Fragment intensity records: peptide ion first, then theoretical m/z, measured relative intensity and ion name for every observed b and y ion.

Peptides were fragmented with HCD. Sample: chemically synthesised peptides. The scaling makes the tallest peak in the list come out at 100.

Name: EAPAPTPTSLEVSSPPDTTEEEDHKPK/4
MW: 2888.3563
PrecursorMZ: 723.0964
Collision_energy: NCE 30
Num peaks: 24
147.113 4 y1
201.087 5 b2
244.166 16 y2
298.140 4 b3
369.177 3 b4
372.261 3 y3
466.230 4 b5
508.239 12 y13 3+
509.319 9 y4
567.277 4 b6
713.328 13 y12 2+
761.855 100 y13 2+
775.036 5 y21 3+
805.371 28 y14 2+
848.887 33 y15 2+
852.410 5 b9
898.421 16 y16 2+
962.942 9 y17 2+
965.494 5 b10
1011.474 3 y8
1094.536 8 b11
1213.570 3 y10
1425.649 5 y12
1522.702 3 y13

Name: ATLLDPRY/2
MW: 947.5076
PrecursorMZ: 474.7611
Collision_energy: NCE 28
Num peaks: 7
173.092 9 b2
286.176 3 b3
388.719 2 y6 2+
435.235 100 y3
550.262 11 y4
663.346 17 y5
776.430 17 y6

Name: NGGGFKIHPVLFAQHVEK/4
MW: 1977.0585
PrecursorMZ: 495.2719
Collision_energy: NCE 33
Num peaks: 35
147.113 47 y1
172.072 40 b2
229.093 5 b3
256.645 27 y4 2+
276.155 34 y2
286.115 3 b4
356.193 12 y6 2+
375.224 44 y3
389.889 83 y10 3+
406.214 3 b8 2+
429.727 29 y7 2+
435.575 9 y11 3+
454.741 4 b9 2+
473.270 23 y12 3+
486.269 52 y8 2+
512.283 65 y4
535.803 9 y9 2+
560.817 19 b11 2+
583.998 10 y15 3+
584.330 90 y10 2+
603.005 11 y16 3+
622.012 32 y17 3+
634.351 14 b12 2+
640.341 58 y5
652.859 20 y11 2+
674.362 9 b7
709.401 4 y12 2+
711.378 84 y6
733.899 4 b14 2+
773.449 5 y13 2+
811.421 19 b8
858.447 97 y7
971.531 100 y8
1070.599 12 y9
1167.652 23 y10

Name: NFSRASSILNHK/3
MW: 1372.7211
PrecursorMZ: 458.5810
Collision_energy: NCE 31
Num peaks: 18
147.113 13 y1
256.153 13 y4 2+
262.119 7 b2
284.172 30 y2
312.695 9 y5 2+
356.211 3 y6 2+
398.215 42 y3
511.299 92 y4
513.296 10 y9 2+
556.812 100 y10 2+
624.383 17 y5
630.346 44 y11 2+
663.321 8 b6
711.415 10 y6
750.353 16 b7
863.437 4 b8
869.484 4 y8
976.521 15 b9

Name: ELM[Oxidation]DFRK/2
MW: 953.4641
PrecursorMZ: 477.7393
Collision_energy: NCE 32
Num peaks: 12
147.113 10 y1
243.134 15 b2
283.158 5 y4 2+
303.214 19 y2
356.676 50 y5 2+
390.169 3 b3
413.218 32 y6 2+
450.282 100 y3
565.309 64 y4
712.345 41 y5
808.366 4 b6
825.429 2 y6

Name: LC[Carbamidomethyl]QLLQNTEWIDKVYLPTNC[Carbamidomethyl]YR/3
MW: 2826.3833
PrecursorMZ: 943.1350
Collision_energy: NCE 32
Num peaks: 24
175.119 7 y1
274.122 31 b2
402.181 42 b3
405.682 5 y6 2+
498.213 2 y3
515.265 17 b4
612.256 5 y4
628.349 2 b5
713.304 7 y5
810.356 100 y6
864.432 4 y13 2+
923.440 35 y7
979.477 3 y15 2+
1036.499 8 y16 2+
1086.504 65 y8
1100.541 9 b9
1157.070 13 y18 2+
1185.572 26 y9
1213.612 5 y19 2+
1277.642 5 y20 2+
1313.667 15 y10
1428.694 24 y11
1541.778 11 y12
1727.857 9 y13

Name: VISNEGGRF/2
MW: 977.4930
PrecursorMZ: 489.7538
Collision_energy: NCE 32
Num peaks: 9
166.086 6 y1
213.160 10 b2
300.192 2 b3
379.209 1 y3
436.230 14 y4
565.273 8 y5
679.316 12 y6
766.348 100 y7
879.432 9 y8

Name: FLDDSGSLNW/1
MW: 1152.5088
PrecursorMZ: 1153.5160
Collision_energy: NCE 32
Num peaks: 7
205.097 32 y1
261.160 84 b2
319.140 100 y2
376.187 68 b3
491.214 91 b4
722.299 93 b7
835.383 35 b8

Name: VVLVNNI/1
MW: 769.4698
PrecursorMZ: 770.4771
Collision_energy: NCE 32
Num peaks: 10
132.102 1 y1
199.144 73 b2
246.145 13 y2
312.228 100 b3
360.188 15 y3
411.297 11 b4
459.256 5 y4
525.340 3 b5
572.340 2 y5
639.382 3 b6

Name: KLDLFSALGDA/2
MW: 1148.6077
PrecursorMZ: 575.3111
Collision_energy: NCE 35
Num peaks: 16
205.082 61 y2
242.186 3 b2
262.103 22 y3
352.703 1 b6 2+
357.213 10 b3
375.187 15 y4
388.221 1 b7 2+
446.225 4 y5
470.297 12 b4
533.257 3 y6
617.366 19 b5
704.398 16 b6
775.435 100 b7
888.519 25 b8
945.540 13 b9
1060.567 12 b10

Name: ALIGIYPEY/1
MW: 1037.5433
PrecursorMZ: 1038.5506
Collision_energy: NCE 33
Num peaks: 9
182.081 2 y1
185.128 15 b2
298.213 9 b3
311.124 7 y2
355.234 100 b4
408.177 90 y3
468.318 15 b5
571.240 28 y4
631.381 1 b6

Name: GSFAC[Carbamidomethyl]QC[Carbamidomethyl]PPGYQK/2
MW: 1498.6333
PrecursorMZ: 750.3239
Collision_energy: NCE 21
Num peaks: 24
147.113 9 y1
275.171 15 y2
292.129 11 b3
363.166 14 b4
438.235 6 y3
489.229 1 y8 2+
523.197 11 b5
569.244 17 y9 2+
592.309 13 y5
604.763 19 y10 2+
651.255 13 b6
678.297 22 y11 2+
689.362 100 y6
721.813 2 y12 2+
811.286 38 b7
849.392 33 y7
908.339 5 b8
977.451 16 y8
1005.392 2 b9
1062.413 3 b10
1137.482 22 y9
1208.519 9 y10
1225.476 10 b11
1353.535 6 b12

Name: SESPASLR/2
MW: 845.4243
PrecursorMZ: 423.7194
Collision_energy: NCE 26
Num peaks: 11
175.119 4 y1
217.082 60 b2
272.166 51 y5 2+
288.203 2 y2
304.114 12 b3
315.682 24 y6 2+
375.235 9 y3
446.272 19 y4
543.325 75 y5
630.357 100 y6
759.400 2 y7